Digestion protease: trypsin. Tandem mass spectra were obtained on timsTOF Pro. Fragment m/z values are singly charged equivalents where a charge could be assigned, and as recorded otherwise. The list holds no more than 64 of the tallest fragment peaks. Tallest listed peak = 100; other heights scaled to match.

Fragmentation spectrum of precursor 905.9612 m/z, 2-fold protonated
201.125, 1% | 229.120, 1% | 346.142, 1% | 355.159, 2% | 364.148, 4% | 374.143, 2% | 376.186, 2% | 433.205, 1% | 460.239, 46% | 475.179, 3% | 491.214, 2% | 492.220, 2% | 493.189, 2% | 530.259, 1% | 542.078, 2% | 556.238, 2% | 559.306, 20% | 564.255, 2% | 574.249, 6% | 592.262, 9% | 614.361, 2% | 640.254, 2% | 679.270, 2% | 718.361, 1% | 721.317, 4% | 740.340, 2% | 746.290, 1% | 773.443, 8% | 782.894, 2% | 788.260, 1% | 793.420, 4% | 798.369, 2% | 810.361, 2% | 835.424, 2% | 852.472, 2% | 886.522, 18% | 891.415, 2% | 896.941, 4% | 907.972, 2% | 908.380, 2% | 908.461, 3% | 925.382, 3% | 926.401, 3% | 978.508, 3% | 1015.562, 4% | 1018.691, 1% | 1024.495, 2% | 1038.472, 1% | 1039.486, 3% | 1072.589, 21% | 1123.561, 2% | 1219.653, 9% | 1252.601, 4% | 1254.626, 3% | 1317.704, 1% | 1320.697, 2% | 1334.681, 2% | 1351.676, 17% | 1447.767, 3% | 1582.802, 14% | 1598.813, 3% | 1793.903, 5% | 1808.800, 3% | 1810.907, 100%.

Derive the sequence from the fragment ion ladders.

The uncharged mass of the precursor at m/z 905.9612 (2+) is 1809.908 Da.

Reading from the C-terminal end, the y series starts at water plus a proton (19.018):
y(n) 460.239: +441.221 = a stretch that the mass alone does not identify
y(n) 559.306: +99.067 = V
y(n) 773.443: +214.137 = maybe L/I + T; order not shown
y(n) 886.522: +113.079 = L/I
y(n) 1015.562: +129.040 = E
y(n) 1072.589: +57.027 = G
y(n) 1219.653: +147.064 = F
y(n) 1320.697: +101.044 = T
y(n) 1582.802: +262.105 = maybe D + F; order not shown
Subtract the last y ion from the whole peptide (MH+): 228.11 = maybe D + L/I, or E + V, or M + P; order not shown

The b-ion series, read from the N-terminus, with a start of 1.007 (one proton):
b2 229.120: +228.113 = maybe D + L/I, or E + V, or M + P; order not shown
b3 376.186: +147.066 = F
b4 491.214: +115.028 = D
b5 592.262: +101.048 = T
b(n) 925.382: +333.120 = maybe M(+15.99) + W; order not shown
b(n) 1038.472: +113.090 = L/I
b(n) 1252.601: +214.129 = maybe L/I + T; order not shown
b(n) 1351.676: +99.075 = V
From the last b ion to the whole peptide (MH+, less water): 441.23 = a stretch that the mass alone does not identify

Together the steps give [228.113]FDTFGEL[214.129]V[441.221], with each open stretch written as its mass. L stands for leucine or isoleucine, which have the same mass.

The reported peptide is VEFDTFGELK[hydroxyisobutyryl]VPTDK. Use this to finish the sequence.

- VE: calculated 228.111, observed 228.113
- K[hydroxyisobutyryl]: calculated 214.132, observed 214.129
- PTDK: calculated 441.222, observed 441.221
Its calculated mass is 1809.904 Da, and the precursor gives 1809.908.

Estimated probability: 90%
Peaks accounted for: a2 (201.13) | b2 (229.12) | internal-FDT (364.15) | b3 (376.19) | y4 (460.24) | b4 (491.21) | internal-EFDT (493.19) | y5 (559.31) | b5-H2O (574.25) | b5 (592.26) | y12++ (718.36) | b6-H2O (721.32) | y6 (773.44) | y13-H2O++ (782.89) | y7 (886.52) | prec-H2O++ (896.94) | b8 (925.38) | y8 (1015.56) | b9 (1038.47) | y9 (1072.59) | y10 (1219.65) | b10 (1252.60) | y11 (1320.70) | b11 (1351.68) | y13 (1582.80) | prec (1810.91)